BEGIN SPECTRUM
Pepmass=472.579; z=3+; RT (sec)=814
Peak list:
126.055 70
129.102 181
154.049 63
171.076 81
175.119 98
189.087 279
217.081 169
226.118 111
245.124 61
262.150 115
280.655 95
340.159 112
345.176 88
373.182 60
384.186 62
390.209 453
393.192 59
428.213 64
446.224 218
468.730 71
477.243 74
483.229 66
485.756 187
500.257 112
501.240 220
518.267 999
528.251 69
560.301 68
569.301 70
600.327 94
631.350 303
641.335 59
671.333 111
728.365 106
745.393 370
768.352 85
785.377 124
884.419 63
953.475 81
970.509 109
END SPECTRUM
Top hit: SEKTPQNLQQSR (99%)
PTMs: none
Molecular formula: C57H98N20O22
Calculated monoisotopic mass: 1414.7165 Da
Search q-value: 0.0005
Stretches of unproven order: S1-E2, P5-Q6
Peak assignments: 175.119: y1; 262.150: y2; 390.209: y3; 518.267: y4; 631.350: y5; 745.393: y6; 970.509: y8; 485.756: y8^2+; 600.327: y10^2+; 217.081: b2; 345.176: b3; 446.224: b4; 671.333: b6; 785.377: b7; 393.192: b7^2+; 245.124: y2-NH3; 373.182: y3-NH3; 500.257: y4-H2O; 501.240: y4-NH3; 728.365: y6-NH3; 953.475: y8-NH3; 477.243: y8-NH3^2+; 428.213: b4-H2O; 768.352: b7-NH3; 384.186: b7-H2O^2+; 189.087: a2; 226.118: PQ internal; 340.159: PQN internal

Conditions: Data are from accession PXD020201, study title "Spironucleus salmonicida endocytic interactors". The specimen is from Spironucleus salmonicida. Sample details: extract: native anti-HA co-immunoprecipitation eluate. The proteins were cleaved with trypsin. Mass spectrometer: Orbitrap Fusion Lumos.